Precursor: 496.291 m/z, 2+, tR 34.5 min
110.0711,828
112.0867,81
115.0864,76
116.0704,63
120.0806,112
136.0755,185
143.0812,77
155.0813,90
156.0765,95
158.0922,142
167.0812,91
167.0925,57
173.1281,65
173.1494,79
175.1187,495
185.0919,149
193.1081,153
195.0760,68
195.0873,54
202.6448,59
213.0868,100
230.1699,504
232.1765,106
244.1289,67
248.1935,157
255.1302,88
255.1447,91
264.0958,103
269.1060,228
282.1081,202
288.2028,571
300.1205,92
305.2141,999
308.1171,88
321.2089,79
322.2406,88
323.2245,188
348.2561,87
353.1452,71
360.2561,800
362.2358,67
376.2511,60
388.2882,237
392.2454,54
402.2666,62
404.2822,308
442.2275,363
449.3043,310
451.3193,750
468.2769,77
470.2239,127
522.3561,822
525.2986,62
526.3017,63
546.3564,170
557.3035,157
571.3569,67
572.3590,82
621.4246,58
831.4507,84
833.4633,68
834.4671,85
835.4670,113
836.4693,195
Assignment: DPSAVAK(tmtpro)
How sure: 0.95
PTMs: a TMTpro tag on K7; Explained intensity: 31%; Bond coverage: 5 of 6; Measured neutral mass: 990.567 Da
Ion assignments: 185.09 a(2), 195.08 b(2)-H2O, 213.09 b(2), 282.11 b(3)-H2O, 300.12 b(3), 305.21 tag ion, 353.15 b(4)-H2O, 442.23 a(5), 451.32 y(1), 470.22 b(5), 522.36 y(2), 621.42 y(3)

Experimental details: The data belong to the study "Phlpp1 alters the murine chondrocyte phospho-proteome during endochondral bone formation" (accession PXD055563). Biological source: Mus musculus. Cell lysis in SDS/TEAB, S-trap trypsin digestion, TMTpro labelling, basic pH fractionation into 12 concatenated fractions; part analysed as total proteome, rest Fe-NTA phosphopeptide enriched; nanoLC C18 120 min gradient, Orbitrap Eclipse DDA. Conditions of this sample: material: chondrocytes; extract: total protein (unenriched); fraction: 02. Peptides were generated by digestion with trypsin.